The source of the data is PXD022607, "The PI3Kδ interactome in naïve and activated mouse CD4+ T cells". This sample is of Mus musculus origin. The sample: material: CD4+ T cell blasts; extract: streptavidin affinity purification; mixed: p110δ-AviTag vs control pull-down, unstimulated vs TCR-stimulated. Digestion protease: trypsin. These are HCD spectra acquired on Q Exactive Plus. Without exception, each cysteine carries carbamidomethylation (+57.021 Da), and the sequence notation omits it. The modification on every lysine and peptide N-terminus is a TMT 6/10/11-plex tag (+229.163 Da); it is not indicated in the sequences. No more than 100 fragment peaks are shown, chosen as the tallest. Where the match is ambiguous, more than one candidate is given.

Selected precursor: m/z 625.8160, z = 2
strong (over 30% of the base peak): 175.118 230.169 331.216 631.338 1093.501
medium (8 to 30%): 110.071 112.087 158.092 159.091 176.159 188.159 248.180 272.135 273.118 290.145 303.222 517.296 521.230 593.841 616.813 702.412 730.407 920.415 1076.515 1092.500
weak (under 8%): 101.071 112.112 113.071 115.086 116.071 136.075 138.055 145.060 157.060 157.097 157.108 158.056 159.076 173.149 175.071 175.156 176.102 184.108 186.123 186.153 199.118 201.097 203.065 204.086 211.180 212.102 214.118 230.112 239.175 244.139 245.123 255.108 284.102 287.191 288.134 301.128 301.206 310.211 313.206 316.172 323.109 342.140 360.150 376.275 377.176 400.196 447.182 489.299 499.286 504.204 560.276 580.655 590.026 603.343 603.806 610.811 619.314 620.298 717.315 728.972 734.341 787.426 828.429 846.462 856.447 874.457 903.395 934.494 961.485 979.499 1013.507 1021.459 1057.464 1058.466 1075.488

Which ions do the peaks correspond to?
ion	m/z
R-NH3 immonium	112.087
internal GS	145.060
internal SS-H2O	157.060
internal VG	157.097
y1-H2O	157.108
y1-NH3	158.092
W immonium	159.091
internal SS	175.071
y1	175.118
internal NV-CO	186.123
internal SN[+0.9840]	203.065
internal NV	214.118
cleaved tag	230.169
y2-H2O	272.135
y2-NH3	273.118
y2	290.145
internal WN	301.128
a1	303.222
b1	331.216
y3-NH3	360.150
y3	377.176
internal WNV	400.196
y4-NH3	447.182
a2	489.299
b2-H2O	499.286
y5-NH3	504.204
b2	517.296
y5	521.230
a3	603.343
prec-H2O^2+	616.813
y6	620.298
b3	631.338
a4	702.412
y7-NH3	717.315
b4	730.407
y7	734.341
b5	787.426
a6	846.462
b6-H2O	856.447
b6	874.457
y8-NH3	903.395
y8	920.415
b7	961.485
b8	1076.515

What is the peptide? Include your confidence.
TWNVGSSN[+0.9840]R
ID confidence: very strong

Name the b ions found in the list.
b1, b2, b3, b4, b5, b6, b7 and b8.

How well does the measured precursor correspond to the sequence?
The error is -6.4 ppm, given a calculated m/z of 625.8200.